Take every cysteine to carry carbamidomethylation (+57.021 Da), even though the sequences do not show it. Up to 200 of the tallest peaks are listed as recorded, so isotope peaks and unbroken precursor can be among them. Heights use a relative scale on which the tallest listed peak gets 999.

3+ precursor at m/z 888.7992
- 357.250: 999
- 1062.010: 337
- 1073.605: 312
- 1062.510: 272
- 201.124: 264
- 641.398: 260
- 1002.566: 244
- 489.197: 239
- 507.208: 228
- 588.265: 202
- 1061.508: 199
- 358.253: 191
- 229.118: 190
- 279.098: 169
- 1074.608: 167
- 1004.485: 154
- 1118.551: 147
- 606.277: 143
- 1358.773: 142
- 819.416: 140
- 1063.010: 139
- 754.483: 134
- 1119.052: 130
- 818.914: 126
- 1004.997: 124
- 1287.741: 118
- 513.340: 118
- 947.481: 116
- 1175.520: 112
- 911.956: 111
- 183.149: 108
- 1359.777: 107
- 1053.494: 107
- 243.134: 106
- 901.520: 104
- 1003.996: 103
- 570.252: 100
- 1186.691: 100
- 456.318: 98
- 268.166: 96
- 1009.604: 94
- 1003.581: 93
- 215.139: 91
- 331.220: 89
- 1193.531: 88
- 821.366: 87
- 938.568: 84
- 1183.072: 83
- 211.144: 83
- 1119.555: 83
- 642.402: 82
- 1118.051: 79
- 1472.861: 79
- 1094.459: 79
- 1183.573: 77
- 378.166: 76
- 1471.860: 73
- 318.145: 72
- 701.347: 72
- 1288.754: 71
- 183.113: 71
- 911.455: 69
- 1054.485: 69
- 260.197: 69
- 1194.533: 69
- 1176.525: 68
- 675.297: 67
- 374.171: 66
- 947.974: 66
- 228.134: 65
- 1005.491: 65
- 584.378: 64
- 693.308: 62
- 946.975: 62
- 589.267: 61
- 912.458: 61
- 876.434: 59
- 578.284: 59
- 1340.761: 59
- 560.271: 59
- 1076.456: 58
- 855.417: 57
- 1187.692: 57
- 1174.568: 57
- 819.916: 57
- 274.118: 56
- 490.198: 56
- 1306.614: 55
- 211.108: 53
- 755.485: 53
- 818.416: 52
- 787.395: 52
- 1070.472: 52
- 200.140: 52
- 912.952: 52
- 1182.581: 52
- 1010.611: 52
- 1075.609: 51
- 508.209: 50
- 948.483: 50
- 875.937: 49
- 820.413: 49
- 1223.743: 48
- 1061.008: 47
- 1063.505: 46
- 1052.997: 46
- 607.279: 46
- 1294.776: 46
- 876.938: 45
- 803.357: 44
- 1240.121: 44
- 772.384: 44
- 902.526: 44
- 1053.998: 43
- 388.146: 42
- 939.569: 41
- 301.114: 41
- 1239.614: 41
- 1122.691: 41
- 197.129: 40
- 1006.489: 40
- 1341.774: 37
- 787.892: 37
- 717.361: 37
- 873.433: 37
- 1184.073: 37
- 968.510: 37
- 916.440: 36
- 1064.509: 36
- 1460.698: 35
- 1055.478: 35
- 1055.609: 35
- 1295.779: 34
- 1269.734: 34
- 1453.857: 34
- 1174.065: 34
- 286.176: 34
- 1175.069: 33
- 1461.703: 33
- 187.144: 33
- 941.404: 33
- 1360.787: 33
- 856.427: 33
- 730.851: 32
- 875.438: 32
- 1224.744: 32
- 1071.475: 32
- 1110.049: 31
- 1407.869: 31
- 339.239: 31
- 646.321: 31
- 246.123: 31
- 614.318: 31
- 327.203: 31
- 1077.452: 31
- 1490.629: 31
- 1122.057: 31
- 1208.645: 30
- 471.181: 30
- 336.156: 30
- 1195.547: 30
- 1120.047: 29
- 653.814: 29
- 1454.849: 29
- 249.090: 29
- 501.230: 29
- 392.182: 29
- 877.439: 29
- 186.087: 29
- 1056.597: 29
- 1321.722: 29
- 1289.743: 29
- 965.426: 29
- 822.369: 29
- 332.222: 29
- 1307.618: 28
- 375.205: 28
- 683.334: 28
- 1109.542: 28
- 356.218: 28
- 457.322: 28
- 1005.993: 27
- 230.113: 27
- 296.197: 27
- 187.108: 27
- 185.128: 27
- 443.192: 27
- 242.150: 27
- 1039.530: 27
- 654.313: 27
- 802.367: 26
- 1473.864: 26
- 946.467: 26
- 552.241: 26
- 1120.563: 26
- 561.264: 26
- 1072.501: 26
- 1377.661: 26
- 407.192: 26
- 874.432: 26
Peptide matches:
1. EVYDVSGAGDTVIATLATM(ox)LGAGVPLK, almost certain, 99%
Modifications: oxidation on M19
Chemical formula: C117H194N28O40S
Monoisotopic mass: 2663.3728 Da
Backbone bonds with an ion: 21 of 26
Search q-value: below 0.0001
Source protein: D-beta-D-heptose 7-phophosphate kinase (hldA, Q0KDH1)
Residues: 257-283
Precursor neutral mass: 2663.376 Da
Peaks accounted for: 183.149 = int PL-CO, 185.128 = int IA, 186.087 = int GAG, 187.108 = int VS, 187.144 = int TL-CO, 197.129 = int VP, 201.124 = a2, 211.108 = b2-H2O, 211.144 = int PL, 215.139 = int TL, 228.134 = int AGV, 229.118 = b2, 242.150 = int LGA, 249.090 = int TM(ox), 260.197 = y2, 268.166 = int IAT-H2O, 279.098 = int YD, 286.176 = int IAT, 301.114 = int GAGD, 339.239 = y3-H2O, 357.250 = y3, 358.253 = y3 M+1, 374.171 = b3-H2O, 378.166 = int VYD, 392.182 = b3, 456.318 = y4, 457.322 = y4 M+1, 489.197 = b4-H2O, 490.198 = b4-H2O M+1, 507.208 = b4, 508.209 = b4 M+1, 513.340 = y5, 578.284 = a5, 584.378 = y6, 588.265 = b5-H2O, 589.267 = b5-H2O M+1, 606.277 = b5, 607.279 = b5 M+1, 641.398 = y7, 642.402 = y7 M+1, 675.297 = b6-H2O, 693.308 = b6, 754.483 = y8, 755.485 = y8 M+1, 803.357 = b8-H2O, 821.366 = b8, 822.369 = b8 M+1, 901.520 = y9, 902.526 = y9 M+1, 938.568 = y10-CH4SO, 939.569 = y10-CH4SO M+1, 1002.566 = y10, 1009.604 = y11-CH4SO, 1010.611 = y11-CH4SO M+1, 1073.605 = y11, 1074.608 = y11 M+1, 1075.609 = y11 M+2, 1076.456 = b11-H2O, 1077.452 = b11-H2O M+1, 1094.459 = b11, 1122.691 = y12-CH4SO, 1175.520 = b12-H2O, 1176.525 = b12-H2O M+1, 1186.691 = y12, 1187.692 = y12 M+1, 1193.531 = b12, 1194.533 = b12 M+1, 1195.547 = b12 M+2, 1223.743 = y13-CH4SO, 1224.744 = y13-CH4SO M+1, 1269.734 = y13-H2O, 1287.741 = y13, 1288.754 = y13 M+1, 1294.776 = y14-CH4SO, 1295.779 = y14-CH4SO M+1, 1306.614 = b13, 1307.618 = b13 M+1, 1340.761 = y14-H2O, 1341.774 = y14-H2O M+1, 1358.773 = y14, 1359.777 = y14 M+1, 1360.787 = y14 M+2, 1377.661 = b14, 1453.857 = y15-H2O, 1454.849 = y15-H2O M+1, 1460.698 = b15-H2O, 1461.703 = b15-H2O M+1, 1471.860 = y15, 1472.861 = y15 M+1, 1473.864 = y15 M+2

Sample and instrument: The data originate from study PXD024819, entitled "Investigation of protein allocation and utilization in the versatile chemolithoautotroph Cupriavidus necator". Sample species: Cupriavidus necator H16. Cleavage enzyme: trypsin. These are HCD spectra acquired on Q Exactive HF.